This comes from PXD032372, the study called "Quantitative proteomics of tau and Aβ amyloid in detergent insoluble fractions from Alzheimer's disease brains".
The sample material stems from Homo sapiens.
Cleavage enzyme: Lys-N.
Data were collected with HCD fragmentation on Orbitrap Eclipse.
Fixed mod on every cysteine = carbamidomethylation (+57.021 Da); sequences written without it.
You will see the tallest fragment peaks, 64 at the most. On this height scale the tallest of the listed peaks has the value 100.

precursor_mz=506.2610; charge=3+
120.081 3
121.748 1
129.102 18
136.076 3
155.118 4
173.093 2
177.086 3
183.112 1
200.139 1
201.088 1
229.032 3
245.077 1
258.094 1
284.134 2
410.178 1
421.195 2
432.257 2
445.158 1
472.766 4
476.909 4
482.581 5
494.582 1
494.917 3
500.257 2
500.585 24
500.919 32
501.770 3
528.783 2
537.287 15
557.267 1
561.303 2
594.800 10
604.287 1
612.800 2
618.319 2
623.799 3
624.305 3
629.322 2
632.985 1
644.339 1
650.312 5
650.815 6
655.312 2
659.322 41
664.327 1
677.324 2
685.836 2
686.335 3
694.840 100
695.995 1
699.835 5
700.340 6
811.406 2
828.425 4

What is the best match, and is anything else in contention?
KAEDEVQRERVSA
Conf.: confident, 99%

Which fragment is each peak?
ion	m/z
internal-AE-CO	173.093
y2	177.086
b2-NH3	183.112
b2	200.139
internal-AE	201.088
internal-ED	245.077
y4	432.257
internal-AEDE	445.158
y8²⁺	472.766
p-H2O³⁺	500.257
p-NH3³⁺	500.585
p-NH3³⁺+i	500.919
y9²⁺	537.287
y5	561.303
y10²⁺	594.800
b10-NH3²⁺	612.800
y11-H2O²⁺	650.312
y11-H2O²⁺+i	650.815
y11²⁺	659.322
y12-H2O²⁺	685.836
y12²⁺	694.840
y7-NH3	828.425

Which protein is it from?
Heat shock 70 kDa protein 1A (HSPA1A, P0DMV8), residues 526 to 538.

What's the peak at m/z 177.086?
mz=177.086; ion=y2; description=the last 2 residues (SA), charge 1+

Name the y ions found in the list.
y2, y4, y5, y8, y9, y10, y11 and y12.

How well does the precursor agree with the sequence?
Error -2.0 ppm vs. calculated m/z 506.2620.